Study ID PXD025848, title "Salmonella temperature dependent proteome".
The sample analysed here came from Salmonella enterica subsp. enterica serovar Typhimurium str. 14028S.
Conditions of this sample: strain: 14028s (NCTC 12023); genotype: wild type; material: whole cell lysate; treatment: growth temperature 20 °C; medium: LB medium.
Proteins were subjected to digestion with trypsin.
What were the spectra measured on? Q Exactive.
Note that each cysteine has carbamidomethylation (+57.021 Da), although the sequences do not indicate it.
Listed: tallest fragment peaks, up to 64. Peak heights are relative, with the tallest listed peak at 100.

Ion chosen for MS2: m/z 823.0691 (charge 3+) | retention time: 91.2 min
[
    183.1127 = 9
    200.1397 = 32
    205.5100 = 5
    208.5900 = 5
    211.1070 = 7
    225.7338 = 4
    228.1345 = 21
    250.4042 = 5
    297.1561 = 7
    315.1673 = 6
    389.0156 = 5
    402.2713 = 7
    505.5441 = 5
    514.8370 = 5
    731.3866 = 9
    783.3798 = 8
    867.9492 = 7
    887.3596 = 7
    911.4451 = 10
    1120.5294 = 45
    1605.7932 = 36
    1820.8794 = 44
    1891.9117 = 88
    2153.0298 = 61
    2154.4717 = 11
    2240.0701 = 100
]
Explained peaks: y4 at 402.2713, y15 at 1605.7932, y17 at 1820.8794, y18 at 1891.9117, y20 at 2153.0298, y21 at 2240.0701, y21 2+ at 1120.5294, b2 at 228.1345, b3 at 315.1673, b2-NH3 at 211.1070, b3-H2O at 297.1561, a2 at 200.1397
Top candidate: NLSNFASQGSECRVDSDVVALAK (high, 90%)
Modifications: only the fixed ones | Molecular formula: C102H167N31O38S | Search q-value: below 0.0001 | Neutral mass: 2466.185 Da | Order not fixed by the main ion series: N1-L2, N4-F5, S7-Q8, G9-V19, A20-K23